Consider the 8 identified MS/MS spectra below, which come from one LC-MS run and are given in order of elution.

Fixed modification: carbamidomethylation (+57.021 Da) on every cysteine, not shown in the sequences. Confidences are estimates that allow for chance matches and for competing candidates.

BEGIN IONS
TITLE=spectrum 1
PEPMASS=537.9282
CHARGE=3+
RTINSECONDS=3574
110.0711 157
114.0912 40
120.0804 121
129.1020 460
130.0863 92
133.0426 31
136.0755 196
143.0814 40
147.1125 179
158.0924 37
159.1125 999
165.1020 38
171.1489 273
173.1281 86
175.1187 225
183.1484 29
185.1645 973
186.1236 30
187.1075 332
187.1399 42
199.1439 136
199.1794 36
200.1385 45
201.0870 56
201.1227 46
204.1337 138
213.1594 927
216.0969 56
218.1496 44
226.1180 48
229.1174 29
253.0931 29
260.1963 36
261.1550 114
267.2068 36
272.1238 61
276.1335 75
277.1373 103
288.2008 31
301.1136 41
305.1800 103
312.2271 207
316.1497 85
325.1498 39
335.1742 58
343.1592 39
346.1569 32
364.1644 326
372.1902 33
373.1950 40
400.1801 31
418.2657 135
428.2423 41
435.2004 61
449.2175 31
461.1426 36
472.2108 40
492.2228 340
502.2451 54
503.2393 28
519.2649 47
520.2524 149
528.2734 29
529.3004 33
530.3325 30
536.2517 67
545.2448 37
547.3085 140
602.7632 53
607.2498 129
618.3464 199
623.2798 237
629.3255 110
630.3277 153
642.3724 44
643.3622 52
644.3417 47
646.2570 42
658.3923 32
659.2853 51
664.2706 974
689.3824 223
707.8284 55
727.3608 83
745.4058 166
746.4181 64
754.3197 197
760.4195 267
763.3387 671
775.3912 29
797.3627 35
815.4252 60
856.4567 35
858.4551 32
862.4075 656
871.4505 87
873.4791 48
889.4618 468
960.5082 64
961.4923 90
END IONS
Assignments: 129.1020 [y(1)-H2O], 130.0863 [y(1)-NH3], 147.1125 [y(1)], 186.1236 [y(2)-H2O], 187.1075 [y(2)-NH3], 204.1337 [y(2)], 335.1742 [y(3)], 449.2175 [y(4)], 536.2517 [y(5)], 623.2798 [y(6)], 727.3608 [b(7)-H2O], 754.3197 [y(7)], 858.4551 [b(8)]
Best hit: LKSEGETIMSSNMGK
Reliability: probable
Modified residues: none
Monoisotopic mass: 1610.7644 Da
Intensity explained: 14%
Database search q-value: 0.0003
Looks chimeric with: SVEAAAELSAK, 2+, precursor 538.28. Ions: 218.1496 [y(2)], 305.1800 [y(3)], 316.1497 [b(3)], 418.2657 [y(4)], 547.3085 [y(5)], 618.3464 [y(6)], 689.3824 [y(7)], 760.4195 [y(8)], 889.4618 [y(9)]

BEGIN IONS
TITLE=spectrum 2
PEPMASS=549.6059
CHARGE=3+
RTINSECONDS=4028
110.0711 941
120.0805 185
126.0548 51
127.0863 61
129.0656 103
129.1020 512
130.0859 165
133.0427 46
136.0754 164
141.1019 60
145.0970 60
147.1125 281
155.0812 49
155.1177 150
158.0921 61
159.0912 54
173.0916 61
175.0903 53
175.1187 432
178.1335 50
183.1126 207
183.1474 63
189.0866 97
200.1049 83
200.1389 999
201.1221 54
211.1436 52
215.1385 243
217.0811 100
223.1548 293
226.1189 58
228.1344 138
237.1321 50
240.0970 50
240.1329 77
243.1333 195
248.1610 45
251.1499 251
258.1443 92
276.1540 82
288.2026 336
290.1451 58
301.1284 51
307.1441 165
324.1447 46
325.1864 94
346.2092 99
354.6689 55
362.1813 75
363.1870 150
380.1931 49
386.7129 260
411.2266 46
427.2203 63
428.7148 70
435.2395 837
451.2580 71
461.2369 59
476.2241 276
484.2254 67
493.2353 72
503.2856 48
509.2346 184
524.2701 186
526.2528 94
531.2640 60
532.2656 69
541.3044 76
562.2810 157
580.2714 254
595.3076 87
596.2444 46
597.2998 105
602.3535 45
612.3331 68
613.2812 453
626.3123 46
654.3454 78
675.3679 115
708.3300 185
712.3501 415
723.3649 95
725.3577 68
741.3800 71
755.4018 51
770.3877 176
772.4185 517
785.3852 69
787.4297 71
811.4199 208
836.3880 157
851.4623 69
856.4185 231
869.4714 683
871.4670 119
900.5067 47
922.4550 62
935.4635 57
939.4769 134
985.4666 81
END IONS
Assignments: 110.0711 [Imm-H], 158.0921 [y(1)-NH3], 159.0912 [Imm-W], 175.1187 [y(1)], 223.1548 [a(2)], 251.1499 [b(2)], 290.1451 [y(2)], 307.1441 [y(4)^2], 354.6689 [b(6)^2], 362.1813 [b(3)-H2O], 380.1931 [b(3)], 461.2369 [y(7)-H2O^2], 476.2241 [y(3)], 509.2346 [b(4)], 580.2714 [b(5)], 613.2812 [y(4)], 708.3300 [b(6)], 712.3501 [y(5)], 811.4199 [y(6)], 836.3880 [b(7)], 922.4550 [y(7)-NH3], 935.4635 [b(8)], 939.4769 [y(7)]
Best hit: HLEEAQQVVHWDR
Reliability: confident
Modified residues: none
Monoisotopic mass: 1645.7961 Da
Intensity explained: 31%
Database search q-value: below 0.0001
Looks chimeric with: NLPPLTDAQK, 2+, precursor 548.80. Ions: 147.1125 [y(1)], 228.1344 [b(2)], 325.1864 [b(3)], 346.2092 [y(3)], 562.2810 [y(5)], 675.3679 [y(6)], 772.4185 [y(7)], 869.4714 [y(8)]

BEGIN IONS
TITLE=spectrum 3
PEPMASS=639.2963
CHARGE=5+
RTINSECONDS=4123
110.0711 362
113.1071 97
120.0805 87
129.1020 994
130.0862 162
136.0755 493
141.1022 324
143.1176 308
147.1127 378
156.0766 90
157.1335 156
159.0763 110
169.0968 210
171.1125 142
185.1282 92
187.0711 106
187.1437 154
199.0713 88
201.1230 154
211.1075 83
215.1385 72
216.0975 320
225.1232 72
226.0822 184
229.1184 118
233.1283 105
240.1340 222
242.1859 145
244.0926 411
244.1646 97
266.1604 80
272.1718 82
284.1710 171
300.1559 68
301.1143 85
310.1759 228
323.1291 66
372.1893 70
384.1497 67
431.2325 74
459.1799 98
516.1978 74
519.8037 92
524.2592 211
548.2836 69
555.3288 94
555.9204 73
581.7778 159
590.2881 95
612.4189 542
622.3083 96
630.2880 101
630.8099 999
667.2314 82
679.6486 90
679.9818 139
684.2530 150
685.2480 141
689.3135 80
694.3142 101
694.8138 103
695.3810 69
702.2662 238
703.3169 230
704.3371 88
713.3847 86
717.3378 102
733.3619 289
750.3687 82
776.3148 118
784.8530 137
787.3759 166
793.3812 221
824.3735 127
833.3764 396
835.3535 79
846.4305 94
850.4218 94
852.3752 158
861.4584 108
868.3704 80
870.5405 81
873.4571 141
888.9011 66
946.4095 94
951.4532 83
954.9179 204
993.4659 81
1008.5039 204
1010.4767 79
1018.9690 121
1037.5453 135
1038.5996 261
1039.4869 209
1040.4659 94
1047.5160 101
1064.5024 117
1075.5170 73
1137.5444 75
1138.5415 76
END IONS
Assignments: 110.0711 [Imm-H], 129.1020 [y(1)-H2O], 130.0862 [y(1)-NH3], 136.0755 [Imm-Y], 143.1176 [GI-CO internal], 147.1127 [y(1)], 159.0763 [TG internal], 171.1125 [GI internal], 187.0711 [GE internal], 201.1230 [EV-CO internal], 211.1075 [EV-H2O internal], 216.0975 [a(2)], 226.0822 [b(2)-H2O], 229.1184 [EV internal], 242.1859 [LK internal], 244.0926 [b(2)], 266.1604 [y(2)-H2O], 284.1710 [y(2)], 300.1559 [EGI internal], 301.1143 [GGGE internal], 372.1893 [KNE internal], 384.1497 [b(4)-H2O], 431.2325 [y(7)^2], 459.1799 [b(5)], 516.1978 [b(6)], 524.2592 [y(9)^2], 548.2836 [y(4)], 555.9204 [y(14)^3], 581.7778 [y(10)^2], 630.2880 [y(11)-NH3^2], 679.6486 [y(17)^3], 679.9818 [y(17)^3 iso1], 684.2530 [b(8)-H2O], 685.2480 [b(8)-NH3], 694.3142 [y(12)-H2O^2], 694.8138 [y(12)-NH3^2], 702.2662 [b(8)], 703.3169 [y(12)^2], 717.3378 [y(18)^3], 733.3619 [y(6)], 750.3687 [y(19)^3], 784.8530 [y(13)^2], 793.3812 [y(20)^3], 824.3735 [y(14)-H2O^2], 833.3764 [y(14)^2], 861.4584 [y(7)], 888.9011 [y(15)-H2O^2], 946.4095 [y(16)-NH3^2], 954.9179 [y(16)^2], 1018.9690 [y(17)^2], 1047.5160 [y(9)], 1075.5170 [y(18)^2], 1138.5415 [b(12)-H2O]
Best hit: NETGGGEGIEVLKNEPYENDGEKGQYTHK
Reliability: confident
Modified residues: none
Monoisotopic mass: 3191.4643 Da
Intensity explained: 57%
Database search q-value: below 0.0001

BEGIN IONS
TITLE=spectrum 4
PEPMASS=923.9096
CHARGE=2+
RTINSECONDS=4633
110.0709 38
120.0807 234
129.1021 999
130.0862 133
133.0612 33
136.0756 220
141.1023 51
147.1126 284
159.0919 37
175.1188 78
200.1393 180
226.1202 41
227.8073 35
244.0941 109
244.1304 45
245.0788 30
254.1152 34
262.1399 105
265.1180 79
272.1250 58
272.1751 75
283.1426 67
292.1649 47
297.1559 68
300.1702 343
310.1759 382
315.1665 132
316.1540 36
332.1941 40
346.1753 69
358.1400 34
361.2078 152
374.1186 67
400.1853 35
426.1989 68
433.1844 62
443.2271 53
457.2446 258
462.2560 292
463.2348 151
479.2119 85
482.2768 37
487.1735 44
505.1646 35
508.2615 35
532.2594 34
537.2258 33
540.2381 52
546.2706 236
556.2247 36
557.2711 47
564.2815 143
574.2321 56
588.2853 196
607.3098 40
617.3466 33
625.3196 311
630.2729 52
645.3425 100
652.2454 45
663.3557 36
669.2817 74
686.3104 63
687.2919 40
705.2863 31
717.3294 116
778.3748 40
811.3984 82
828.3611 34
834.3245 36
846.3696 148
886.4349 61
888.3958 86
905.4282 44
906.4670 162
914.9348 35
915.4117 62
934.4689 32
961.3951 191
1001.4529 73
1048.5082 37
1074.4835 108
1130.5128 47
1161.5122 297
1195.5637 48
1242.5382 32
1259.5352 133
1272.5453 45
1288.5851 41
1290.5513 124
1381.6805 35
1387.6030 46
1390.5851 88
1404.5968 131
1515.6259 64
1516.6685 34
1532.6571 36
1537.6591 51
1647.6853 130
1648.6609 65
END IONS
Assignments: 120.0807 [Imm-F], 129.1021 [y(1)-H2O], 130.0862 [y(1)-NH3], 136.0756 [Imm-Y], 147.1126 [y(1)], 200.1393 [b(2)], 244.0941 [DQ internal], 244.1304 [KD internal], 245.0788 [DE internal], 292.1649 [y(2)-H2O], 297.1559 [b(3)-H2O], 310.1759 [y(2)], 315.1665 [b(3)], 374.1186 [DEE internal], 426.1989 [b(4)-NH3], 443.2271 [b(4)], 457.2446 [y(3)], 540.2381 [b(5)-NH3], 557.2711 [b(5)], 588.2853 [y(4)], 630.2729 [b(11)^2], 669.2817 [b(6)-NH3], 686.3104 [b(6)], 717.3294 [y(5)], 828.3611 [y(6)-H2O], 846.3696 [y(6)], 886.4349 [b(8)], 888.3958 [y(14)^2], 961.3951 [y(7)], 1001.4529 [b(9)], 1074.4835 [y(8)], 1161.5122 [y(9)], 1259.5352 [b(11)], 1272.5453 [y(10)-H2O], 1290.5513 [y(10)], 1390.5851 [b(12)], 1404.5968 [y(11)], 1515.6259 [y(12)-NH3], 1532.6571 [y(12)], 1537.6591 [b(13)], 1647.6853 [y(13)]
Best hit: AKDQNESLDEEMFYK
Reliability: confident
Modified residues: none
Monoisotopic mass: 1845.8091 Da
Intensity explained: 57%
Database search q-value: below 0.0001

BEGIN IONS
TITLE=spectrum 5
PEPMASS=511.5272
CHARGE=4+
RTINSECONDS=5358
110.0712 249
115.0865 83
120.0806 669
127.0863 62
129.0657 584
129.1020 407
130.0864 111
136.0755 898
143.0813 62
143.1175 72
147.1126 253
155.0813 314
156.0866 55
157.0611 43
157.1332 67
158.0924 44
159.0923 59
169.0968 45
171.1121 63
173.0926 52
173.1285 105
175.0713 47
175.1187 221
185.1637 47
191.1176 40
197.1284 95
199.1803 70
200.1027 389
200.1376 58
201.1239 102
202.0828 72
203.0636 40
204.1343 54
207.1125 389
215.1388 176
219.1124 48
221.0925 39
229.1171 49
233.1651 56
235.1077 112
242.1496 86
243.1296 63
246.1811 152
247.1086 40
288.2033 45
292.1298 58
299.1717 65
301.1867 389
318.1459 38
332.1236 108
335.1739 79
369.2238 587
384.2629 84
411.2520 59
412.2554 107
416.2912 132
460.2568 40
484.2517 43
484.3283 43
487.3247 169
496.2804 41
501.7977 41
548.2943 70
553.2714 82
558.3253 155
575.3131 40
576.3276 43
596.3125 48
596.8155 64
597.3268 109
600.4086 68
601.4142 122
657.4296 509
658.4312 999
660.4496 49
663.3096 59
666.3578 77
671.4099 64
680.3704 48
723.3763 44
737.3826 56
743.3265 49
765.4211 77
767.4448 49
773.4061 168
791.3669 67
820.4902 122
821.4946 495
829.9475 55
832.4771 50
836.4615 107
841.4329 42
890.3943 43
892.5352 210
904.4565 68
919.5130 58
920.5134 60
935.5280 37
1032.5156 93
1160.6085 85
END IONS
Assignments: 158.0924 [y(1)-NH3], 175.1187 [y(1)], 215.1388 [a(2)], 243.1296 [b(2)], 288.2033 [y(2)], 663.3096 [y(5)], 680.3704 [y(11)^2], 737.3826 [b(8)-H2O], 773.4061 [y(13)^2], 791.3669 [y(6)], 829.9475 [y(14)^2], 904.4565 [y(7)], 1032.5156 [y(8)], 1160.6085 [y(9)]
Best hit: LEAALGEAKKQLQDEMLR
Reliability: probable
Modified residues: none
Monoisotopic mass: 2042.0830 Da
Intensity explained: 9%
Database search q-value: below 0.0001

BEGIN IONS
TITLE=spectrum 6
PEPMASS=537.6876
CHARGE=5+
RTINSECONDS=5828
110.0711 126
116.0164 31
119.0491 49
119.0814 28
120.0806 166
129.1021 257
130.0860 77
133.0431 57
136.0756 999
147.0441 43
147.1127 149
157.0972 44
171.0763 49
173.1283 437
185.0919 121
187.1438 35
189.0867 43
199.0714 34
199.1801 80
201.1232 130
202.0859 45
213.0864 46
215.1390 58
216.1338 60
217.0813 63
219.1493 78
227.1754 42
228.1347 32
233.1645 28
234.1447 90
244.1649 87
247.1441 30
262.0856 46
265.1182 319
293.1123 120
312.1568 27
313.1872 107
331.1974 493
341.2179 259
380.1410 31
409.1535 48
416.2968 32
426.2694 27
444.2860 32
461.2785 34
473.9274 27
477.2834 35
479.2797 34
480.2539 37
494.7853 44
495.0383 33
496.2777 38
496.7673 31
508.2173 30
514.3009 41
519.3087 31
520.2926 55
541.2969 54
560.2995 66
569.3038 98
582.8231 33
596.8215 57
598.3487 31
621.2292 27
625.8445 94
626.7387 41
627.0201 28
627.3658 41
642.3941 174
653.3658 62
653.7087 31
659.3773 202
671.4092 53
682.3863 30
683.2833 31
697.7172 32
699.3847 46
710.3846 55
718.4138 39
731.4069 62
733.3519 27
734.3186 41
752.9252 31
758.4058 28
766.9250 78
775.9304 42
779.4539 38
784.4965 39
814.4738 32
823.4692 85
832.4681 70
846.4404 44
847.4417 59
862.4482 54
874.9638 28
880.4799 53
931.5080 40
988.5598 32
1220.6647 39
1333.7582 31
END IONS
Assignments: 110.0711 [Imm-H], 129.1021 [y(1)-H2O], 130.0860 [y(1)-NH3], 136.0756 [Imm-Y], 147.1127 [y(1)], 157.0972 [y(3)-H2O^2], 173.1283 [SL-CO internal], 185.0919 [PS internal], 187.1438 [LT-CO internal], 189.0867 [ES-CO internal], 199.0714 [ES-H2O internal], 199.1801 [LI-CO internal], 201.1232 [SL internal], 213.0864 [DP internal], 215.1390 [LT internal], 216.1338 [y(2)-H2O], 217.0813 [ES internal], 227.1754 [LI internal], 228.1347 [IN internal], 234.1447 [y(2)], 265.1182 [a(2)], 293.1123 [b(2)], 313.1872 [y(3)-H2O], 331.1974 [y(3)], 341.2179 [INL internal], 380.1410 [b(3)], 426.2694 [y(4)-H2O], 444.2860 [y(4)], 461.2785 [y(8)^2], 479.2797 [y(13)^3], 541.2969 [PSKLD internal], 627.0201 [y(17)^3], 659.3773 [y(18)^3], 671.4092 [y(6)], 697.7172 [y(19)^3], 718.4138 [y(13)^2], 731.4069 [y(20)^3], 766.9250 [y(14)-H2O^2], 775.9304 [y(14)^2], 784.4965 [y(7)], 823.4692 [y(15)-H2O^2], 832.4681 [y(15)^2], 988.5598 [y(18)^2]
Best hit: YESLTDPSKLDSGKELHINLIPSK
Reliability: confident
Modified residues: none
Monoisotopic mass: 2683.4069 Da
Intensity explained: 66%
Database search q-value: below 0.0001

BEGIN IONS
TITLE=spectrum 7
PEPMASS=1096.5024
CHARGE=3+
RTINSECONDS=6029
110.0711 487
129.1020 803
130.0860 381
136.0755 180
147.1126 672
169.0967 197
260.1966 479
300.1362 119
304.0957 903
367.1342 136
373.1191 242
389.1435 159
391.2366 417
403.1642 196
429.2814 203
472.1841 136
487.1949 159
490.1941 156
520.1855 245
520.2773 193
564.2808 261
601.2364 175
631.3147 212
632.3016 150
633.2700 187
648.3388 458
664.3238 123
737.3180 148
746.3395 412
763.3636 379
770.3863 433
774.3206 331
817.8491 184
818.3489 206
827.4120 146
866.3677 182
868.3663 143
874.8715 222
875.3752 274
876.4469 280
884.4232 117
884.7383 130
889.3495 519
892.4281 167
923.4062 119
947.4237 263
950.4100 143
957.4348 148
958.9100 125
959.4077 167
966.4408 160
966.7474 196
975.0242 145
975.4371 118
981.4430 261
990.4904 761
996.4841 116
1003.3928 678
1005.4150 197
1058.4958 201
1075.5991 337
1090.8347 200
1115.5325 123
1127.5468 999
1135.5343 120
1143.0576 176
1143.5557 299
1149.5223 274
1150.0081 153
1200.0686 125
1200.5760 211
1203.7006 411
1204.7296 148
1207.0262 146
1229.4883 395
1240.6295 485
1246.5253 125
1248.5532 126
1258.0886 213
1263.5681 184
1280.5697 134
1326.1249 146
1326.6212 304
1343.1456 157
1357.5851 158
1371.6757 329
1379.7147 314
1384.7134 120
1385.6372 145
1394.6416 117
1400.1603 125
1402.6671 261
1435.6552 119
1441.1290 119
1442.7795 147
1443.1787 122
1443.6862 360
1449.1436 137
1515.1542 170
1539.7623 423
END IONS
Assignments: 110.0711 [Imm-H], 129.1020 [y(1)-H2O], 130.0860 [y(1)-NH3], 136.0755 [Imm-Y], 147.1126 [y(1)], 169.0967 [PA internal], 260.1966 [y(2)], 300.1362 [PAM internal], 304.0957 [b(3)], 367.1342 [HDN internal], 391.2366 [y(3)], 403.1642 [b(4)], 472.1841 [b(5)-H2O], 487.1949 [SFHD internal], 490.1941 [b(5)], 520.2773 [y(4)], 564.2808 [y(9)^2], 631.3147 [y(5)-NH3], 632.3016 [PEKYN internal], 648.3388 [y(5)], 664.3238 [PAMLHN internal], 746.3395 [y(6)-NH3], 763.3636 [y(6)], 770.3863 [y(13)^2], 774.3206 [b(7)], 817.8491 [b(14)^2], 818.3489 [b(14)^2 iso1], 827.4120 [y(14)^2], 866.3677 [b(15)-NH3^2], 874.8715 [b(15)^2], 875.3752 [b(15)^2 iso1], 876.4469 [y(7)], 884.4232 [y(15)^2], 889.3495 [b(8)], 923.4062 [b(16)^2], 950.4100 [b(17)-NH3^2], 957.4348 [y(16)-NH3^2], 958.9100 [b(17)^2], 959.4077 [b(17)^2 iso1], 990.4904 [y(8)], 1003.3928 [b(9)], 1090.8347 [precursor-NH3^3], 1127.5468 [y(9)], 1143.0576 [y(19)^2], 1143.5557 [y(19)^2 iso1], 1200.0686 [y(20)^2], 1200.5760 [y(20)^2 iso1], 1229.4883 [b(11)], 1240.6295 [y(10)], 1326.1249 [y(22)^2], 1326.6212 [y(22)^2 iso1], 1357.5851 [b(12)], 1371.6757 [y(11)], 1443.1787 [y(24)^2], 1443.6862 [y(24)^2 iso1], 1449.1436 [b(25)^2], 1539.7623 [y(13)]
Best hit: DGMVSFHDNPEKYNNPAMLHNIDQEMLK
Reliability: confident
Modified residues: none
Monoisotopic mass: 3286.4846 Da
Intensity explained: 69%
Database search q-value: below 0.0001

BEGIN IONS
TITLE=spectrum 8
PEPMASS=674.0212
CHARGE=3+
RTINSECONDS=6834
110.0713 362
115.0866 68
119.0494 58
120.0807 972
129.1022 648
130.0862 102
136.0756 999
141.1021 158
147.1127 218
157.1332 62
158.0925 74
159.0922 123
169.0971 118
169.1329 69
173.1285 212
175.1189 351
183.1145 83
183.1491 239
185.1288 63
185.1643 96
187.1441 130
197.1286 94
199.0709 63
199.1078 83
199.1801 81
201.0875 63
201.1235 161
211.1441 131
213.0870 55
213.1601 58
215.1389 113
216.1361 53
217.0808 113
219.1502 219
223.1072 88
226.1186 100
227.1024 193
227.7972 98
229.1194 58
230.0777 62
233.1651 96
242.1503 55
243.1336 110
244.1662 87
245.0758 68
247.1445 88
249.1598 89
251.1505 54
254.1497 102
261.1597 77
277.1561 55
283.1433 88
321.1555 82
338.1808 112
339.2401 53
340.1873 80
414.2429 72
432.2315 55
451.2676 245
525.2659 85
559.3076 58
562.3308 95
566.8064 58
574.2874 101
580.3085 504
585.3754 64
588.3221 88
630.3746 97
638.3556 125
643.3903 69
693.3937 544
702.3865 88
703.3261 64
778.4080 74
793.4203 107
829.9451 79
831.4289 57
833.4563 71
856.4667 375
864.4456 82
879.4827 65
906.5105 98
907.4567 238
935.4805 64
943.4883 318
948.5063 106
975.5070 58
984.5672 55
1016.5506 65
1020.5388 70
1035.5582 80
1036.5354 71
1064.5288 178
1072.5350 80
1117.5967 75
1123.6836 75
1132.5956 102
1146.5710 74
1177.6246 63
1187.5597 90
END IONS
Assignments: 120.0807 [Imm-F], 136.0756 [Imm-Y], 158.0925 [y(1)-NH3], 175.1189 [y(1)], 219.1502 [a(2)], 247.1445 [b(2)], 321.1555 [y(2)-NH3], 338.1808 [y(2)], 339.2401 [KPI internal], 451.2676 [y(3)], 574.2874 [b(10)-NH3^2], 580.3085 [y(4)], 585.3754 [b(5)], 693.3937 [y(5)], 703.3261 [PIFTDE internal], 943.4883 [y(7)], 1072.5350 [y(8)], 1187.5597 [y(9)]
Best hit: FVKPIFTDESYLELYR
Reliability: confident
Modified residues: none
Monoisotopic mass: 2019.0353 Da
Intensity explained: 36%
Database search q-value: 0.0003

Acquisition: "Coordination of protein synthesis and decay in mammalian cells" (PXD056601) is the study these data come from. Source organism: Mus musculus. The digest was prepared with trypsin. How were the spectra acquired? On Orbitrap Exploris 480, using HCD.